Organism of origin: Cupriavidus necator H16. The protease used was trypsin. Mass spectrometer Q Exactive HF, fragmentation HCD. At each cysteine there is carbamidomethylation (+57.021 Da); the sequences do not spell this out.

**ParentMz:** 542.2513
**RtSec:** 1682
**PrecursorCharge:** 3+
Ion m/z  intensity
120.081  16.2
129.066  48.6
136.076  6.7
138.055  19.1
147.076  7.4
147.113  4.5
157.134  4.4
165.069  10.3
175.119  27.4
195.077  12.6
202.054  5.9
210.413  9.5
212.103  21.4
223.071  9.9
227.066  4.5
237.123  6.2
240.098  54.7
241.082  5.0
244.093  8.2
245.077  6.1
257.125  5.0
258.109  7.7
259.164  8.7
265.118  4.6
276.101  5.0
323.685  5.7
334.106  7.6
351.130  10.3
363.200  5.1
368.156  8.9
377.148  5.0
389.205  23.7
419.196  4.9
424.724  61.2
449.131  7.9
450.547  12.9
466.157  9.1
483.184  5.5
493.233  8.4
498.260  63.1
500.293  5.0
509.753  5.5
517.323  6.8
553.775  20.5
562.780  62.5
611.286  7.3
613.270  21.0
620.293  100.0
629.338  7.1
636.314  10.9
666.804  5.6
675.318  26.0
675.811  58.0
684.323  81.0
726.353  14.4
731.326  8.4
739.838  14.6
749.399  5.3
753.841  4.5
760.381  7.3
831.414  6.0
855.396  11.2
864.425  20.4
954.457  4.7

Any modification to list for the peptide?
No modification to report.

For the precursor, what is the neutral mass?
That works out to 1623.732 Da: (m/z − 1.00728) × 3.

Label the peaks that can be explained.
ion	m/z
y1	175.119
y4	517.323
y4^2+	259.164
y5^2+	323.685
y6^2+	389.205
y7^2+	424.724
y8^2+	498.260
y9^2+	562.780
y10^2+	620.293
y11^2+	684.323
b2	258.109
y4-17	500.293
y5-17	629.338
y6-17	760.381
y7-17	831.414
y9-18^2+	553.775
y10-18^2+	611.286
y11-18^2+	675.318
y11-17^2+	675.811
y12-17^2+	739.838
b2-18	240.098
b2-17	241.082
b3-18	368.156
b4-18	483.184
DE-18 internal	227.066
QD internal	244.093
DE internal	245.077
QQ internal	257.125
imm(F)	120.081

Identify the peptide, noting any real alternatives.
- EQQDEFAMESVRR, 0.99
Probable second peptide in the scan: M[+15.9949]QTYEVELDGHER/3 at m/z 541.58, with b2 276.101, b3 377.148, y5 613.270, y6 726.353, y7 855.396